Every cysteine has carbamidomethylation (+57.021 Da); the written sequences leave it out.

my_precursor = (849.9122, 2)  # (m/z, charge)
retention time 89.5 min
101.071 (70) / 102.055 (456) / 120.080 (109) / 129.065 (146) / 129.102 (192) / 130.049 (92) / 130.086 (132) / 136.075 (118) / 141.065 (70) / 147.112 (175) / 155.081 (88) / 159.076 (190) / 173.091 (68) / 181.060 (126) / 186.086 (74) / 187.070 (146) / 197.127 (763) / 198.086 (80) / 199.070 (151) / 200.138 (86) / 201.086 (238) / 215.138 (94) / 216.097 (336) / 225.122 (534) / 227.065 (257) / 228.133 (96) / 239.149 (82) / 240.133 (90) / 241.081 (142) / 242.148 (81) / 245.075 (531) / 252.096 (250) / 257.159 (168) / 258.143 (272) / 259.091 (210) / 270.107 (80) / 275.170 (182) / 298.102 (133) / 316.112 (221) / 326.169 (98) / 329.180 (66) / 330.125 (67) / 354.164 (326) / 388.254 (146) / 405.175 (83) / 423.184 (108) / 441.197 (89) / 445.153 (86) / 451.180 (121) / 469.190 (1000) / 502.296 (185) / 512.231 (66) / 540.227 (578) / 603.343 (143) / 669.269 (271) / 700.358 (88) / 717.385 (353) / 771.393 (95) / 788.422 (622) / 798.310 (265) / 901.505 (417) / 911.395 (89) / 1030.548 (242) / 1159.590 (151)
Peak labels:
147.112: y1+ +K
275.170: y2+ +Q
388.254: y3+ +L
502.296: y4+ +N
603.343: y5+ +T
717.385: y6+ +N
788.422: y7+ +A
901.505: y8+ +L
1030.548: y9+ +E
1159.590: y10+ +E
225.122: b2+ +[Gln->pyro-Glu]-QL
354.164: b3+ +E
469.190: b4+ +D
540.227: b5+ +A
669.269: b6+ +E
798.310: b7+ +E
911.395: b8+ +L
129.102: y1-H2O+
130.086: y1-NH3+
257.159: y2-H2O+
258.143: y2-NH3+
700.358: y6-NH3+
771.393: y7-NH3+
451.180: b4-H2O+
197.127: a2+
326.169: a3+
441.197: a4+
512.231: a5+
159.076: int DA-CO
173.091: int AE-CO
186.086: int AN
187.070: int DA
198.086: int NT-H2O
200.138: int NL-CO
201.086: int AE
216.097: int NT
227.065: int ED-H2O
228.133: int NL
241.081: int EE-H2O
242.148: int LQ
245.075: int ED
259.091: int EE
298.102: int EDA-H2O
316.112: int EDA
329.180: int TNL
445.153: int EDAE
101.071: imm Q
102.055: imm E
Proposed sequence: [Gln->pyro-Glu]-QLEDAEELANTNLQK (0.99)
Mods: cyclisation to pyroglutamate on the N-terminus
Theoretical neutral mass: 1697.8108 Da
Share of listed intensity explained: 87%
Neutral mass: 1697.810 Da
Order not shown by the fragments: Q1-L2

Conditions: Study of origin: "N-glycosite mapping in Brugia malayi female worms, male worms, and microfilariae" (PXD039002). Organism: Brugia malayi. Sample details: material: microfilariae; time: microfilariae; treatment: PNGase F deglycosylation in 18O water; extract: total tryptic peptides (no enrichment). The proteins were cleaved with trypsin. Instrument used: Q Exactive. Fragmentation used: HCD.